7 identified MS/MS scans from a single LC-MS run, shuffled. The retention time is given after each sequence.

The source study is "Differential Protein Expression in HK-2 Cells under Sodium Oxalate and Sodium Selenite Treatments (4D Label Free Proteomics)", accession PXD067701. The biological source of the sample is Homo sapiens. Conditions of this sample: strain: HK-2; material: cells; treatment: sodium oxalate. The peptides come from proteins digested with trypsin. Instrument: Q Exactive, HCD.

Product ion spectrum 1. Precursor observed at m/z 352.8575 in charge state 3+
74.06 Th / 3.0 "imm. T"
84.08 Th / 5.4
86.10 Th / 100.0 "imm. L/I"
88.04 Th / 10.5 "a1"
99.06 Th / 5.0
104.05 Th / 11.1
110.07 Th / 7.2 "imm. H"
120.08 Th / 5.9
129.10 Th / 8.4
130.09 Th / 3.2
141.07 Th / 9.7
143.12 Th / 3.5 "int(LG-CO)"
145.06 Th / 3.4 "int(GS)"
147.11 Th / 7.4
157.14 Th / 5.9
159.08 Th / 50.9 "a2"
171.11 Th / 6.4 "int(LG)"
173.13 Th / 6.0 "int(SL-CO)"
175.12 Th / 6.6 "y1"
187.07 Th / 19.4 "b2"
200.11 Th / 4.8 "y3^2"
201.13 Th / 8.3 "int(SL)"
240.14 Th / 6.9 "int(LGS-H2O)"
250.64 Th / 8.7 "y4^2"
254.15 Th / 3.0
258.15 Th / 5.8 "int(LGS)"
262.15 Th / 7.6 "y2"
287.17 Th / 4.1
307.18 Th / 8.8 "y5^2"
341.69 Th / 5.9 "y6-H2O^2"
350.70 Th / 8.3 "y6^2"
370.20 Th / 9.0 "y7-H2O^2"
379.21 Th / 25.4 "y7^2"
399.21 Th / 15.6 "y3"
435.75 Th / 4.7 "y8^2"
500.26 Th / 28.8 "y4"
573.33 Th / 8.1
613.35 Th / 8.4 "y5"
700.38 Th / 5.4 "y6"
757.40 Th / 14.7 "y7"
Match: DALGSLTHSR
Reliability: 0.99
Retention time: 20.3 min

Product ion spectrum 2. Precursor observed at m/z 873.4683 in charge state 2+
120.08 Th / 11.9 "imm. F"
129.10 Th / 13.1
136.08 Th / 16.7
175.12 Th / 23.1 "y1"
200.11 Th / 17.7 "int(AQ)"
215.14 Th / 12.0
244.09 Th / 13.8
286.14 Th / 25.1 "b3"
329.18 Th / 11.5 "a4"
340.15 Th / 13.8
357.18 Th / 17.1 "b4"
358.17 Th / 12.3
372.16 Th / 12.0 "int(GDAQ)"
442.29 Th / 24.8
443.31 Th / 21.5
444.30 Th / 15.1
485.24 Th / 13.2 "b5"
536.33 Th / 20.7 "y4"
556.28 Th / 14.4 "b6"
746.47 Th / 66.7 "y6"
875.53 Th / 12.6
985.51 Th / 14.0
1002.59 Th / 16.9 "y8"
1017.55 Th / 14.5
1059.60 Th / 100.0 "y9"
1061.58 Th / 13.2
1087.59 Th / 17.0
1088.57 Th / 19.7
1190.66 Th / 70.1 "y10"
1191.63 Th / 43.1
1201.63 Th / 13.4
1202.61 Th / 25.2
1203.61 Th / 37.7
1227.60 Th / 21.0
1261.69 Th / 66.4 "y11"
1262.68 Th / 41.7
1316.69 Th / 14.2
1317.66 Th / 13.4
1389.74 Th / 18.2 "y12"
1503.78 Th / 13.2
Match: IGDAQAMGQQPITFLR
Reliability: 0.99
Retention time: 75.1 min

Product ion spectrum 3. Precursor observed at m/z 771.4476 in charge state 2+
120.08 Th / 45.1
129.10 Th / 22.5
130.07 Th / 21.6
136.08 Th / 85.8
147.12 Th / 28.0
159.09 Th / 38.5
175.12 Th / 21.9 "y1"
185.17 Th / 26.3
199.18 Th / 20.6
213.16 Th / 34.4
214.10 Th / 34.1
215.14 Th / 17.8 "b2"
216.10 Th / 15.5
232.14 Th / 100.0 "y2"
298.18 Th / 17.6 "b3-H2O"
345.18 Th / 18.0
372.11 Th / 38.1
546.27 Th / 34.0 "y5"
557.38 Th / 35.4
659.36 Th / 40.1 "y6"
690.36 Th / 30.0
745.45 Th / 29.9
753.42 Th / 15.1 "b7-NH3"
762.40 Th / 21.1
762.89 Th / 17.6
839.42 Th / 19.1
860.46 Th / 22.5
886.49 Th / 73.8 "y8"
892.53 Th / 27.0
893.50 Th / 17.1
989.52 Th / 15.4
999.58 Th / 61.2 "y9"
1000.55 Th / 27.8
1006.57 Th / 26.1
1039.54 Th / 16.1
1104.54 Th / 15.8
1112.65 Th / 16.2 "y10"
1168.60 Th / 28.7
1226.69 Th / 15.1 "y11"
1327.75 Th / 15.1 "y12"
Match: LTTNLINLLAENGR
Reliability: 0.99
Retention time: 105.9 min

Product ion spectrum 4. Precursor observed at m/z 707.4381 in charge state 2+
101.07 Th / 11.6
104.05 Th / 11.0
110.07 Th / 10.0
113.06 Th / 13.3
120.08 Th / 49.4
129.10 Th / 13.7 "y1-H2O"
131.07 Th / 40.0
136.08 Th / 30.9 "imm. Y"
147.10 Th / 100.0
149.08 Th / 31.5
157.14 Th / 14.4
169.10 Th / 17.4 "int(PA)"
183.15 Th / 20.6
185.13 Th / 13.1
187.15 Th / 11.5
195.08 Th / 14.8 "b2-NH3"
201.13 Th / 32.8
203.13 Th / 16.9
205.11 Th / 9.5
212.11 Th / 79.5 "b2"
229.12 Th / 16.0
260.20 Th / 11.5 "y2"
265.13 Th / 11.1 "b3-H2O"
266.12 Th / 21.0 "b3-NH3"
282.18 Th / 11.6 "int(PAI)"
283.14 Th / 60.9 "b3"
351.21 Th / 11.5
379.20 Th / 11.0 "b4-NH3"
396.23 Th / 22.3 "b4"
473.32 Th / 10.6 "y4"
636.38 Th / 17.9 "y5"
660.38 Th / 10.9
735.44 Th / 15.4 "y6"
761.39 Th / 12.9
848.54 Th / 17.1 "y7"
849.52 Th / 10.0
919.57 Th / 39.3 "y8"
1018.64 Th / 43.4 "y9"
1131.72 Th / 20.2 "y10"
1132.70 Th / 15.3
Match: NPAIVALVYNVLK
Reliability: 0.99
Retention time: 140.9 min

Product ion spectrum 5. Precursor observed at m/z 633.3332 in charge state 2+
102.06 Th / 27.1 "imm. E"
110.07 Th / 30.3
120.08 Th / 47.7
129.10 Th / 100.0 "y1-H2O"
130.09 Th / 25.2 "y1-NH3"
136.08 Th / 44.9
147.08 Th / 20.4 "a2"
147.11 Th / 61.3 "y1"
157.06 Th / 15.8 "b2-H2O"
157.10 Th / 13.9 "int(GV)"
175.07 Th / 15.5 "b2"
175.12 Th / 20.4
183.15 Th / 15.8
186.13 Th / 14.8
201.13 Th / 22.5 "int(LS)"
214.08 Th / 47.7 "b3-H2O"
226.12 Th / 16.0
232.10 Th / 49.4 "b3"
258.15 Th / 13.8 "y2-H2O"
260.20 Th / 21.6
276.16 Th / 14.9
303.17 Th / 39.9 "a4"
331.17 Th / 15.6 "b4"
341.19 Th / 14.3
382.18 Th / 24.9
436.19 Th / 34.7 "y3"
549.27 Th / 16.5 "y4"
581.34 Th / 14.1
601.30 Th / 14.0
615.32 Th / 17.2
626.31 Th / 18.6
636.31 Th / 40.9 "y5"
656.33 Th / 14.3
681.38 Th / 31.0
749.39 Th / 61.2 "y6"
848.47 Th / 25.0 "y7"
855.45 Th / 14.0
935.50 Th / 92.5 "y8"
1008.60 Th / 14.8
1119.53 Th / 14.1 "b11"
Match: SSGVSVLSLC(cam)EK
Reliability: 0.99
Retention time: 40.0 min

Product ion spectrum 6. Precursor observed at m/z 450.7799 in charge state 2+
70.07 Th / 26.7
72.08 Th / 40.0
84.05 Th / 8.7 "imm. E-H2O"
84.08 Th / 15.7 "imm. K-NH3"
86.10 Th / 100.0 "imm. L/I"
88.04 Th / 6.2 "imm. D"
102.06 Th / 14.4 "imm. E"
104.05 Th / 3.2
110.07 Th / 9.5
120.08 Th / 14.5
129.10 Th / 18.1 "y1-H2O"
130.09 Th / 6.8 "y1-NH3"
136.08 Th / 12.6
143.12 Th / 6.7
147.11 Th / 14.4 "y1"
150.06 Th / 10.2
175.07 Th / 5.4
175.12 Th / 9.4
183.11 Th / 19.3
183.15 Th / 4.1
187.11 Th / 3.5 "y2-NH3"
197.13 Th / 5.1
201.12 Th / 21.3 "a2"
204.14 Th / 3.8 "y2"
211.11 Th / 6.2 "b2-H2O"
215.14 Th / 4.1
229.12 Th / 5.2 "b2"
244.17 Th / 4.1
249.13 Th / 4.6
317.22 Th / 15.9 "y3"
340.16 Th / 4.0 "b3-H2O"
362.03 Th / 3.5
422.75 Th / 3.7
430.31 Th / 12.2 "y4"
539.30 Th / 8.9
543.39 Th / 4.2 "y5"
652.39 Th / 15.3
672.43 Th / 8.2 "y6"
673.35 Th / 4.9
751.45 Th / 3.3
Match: LDEILIGK
Reliability: 0.85
Could also be: LDELALVK, 0.15
More than one sequence is compatible with the scan.
Retention time: 47.3 min

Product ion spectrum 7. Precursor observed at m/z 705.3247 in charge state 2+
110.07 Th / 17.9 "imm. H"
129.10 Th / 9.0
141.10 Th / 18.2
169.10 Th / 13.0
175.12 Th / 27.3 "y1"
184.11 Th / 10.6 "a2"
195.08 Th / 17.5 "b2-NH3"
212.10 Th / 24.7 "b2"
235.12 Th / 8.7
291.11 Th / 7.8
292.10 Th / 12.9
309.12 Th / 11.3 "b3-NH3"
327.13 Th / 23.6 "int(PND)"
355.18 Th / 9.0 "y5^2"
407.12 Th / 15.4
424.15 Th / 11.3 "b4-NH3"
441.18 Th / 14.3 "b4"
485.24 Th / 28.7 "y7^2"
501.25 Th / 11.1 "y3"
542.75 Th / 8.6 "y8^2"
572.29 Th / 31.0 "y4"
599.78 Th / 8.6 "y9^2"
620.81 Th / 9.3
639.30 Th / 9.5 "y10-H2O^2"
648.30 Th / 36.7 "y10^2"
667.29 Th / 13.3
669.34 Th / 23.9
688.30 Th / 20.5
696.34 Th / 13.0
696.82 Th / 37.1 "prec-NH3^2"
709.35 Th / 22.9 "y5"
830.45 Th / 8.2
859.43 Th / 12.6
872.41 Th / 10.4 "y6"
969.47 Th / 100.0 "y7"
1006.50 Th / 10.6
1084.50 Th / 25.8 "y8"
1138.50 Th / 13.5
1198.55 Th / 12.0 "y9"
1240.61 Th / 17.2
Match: NPNDPYHAYYR
Reliability: 0.99
Retention time: 18.6 min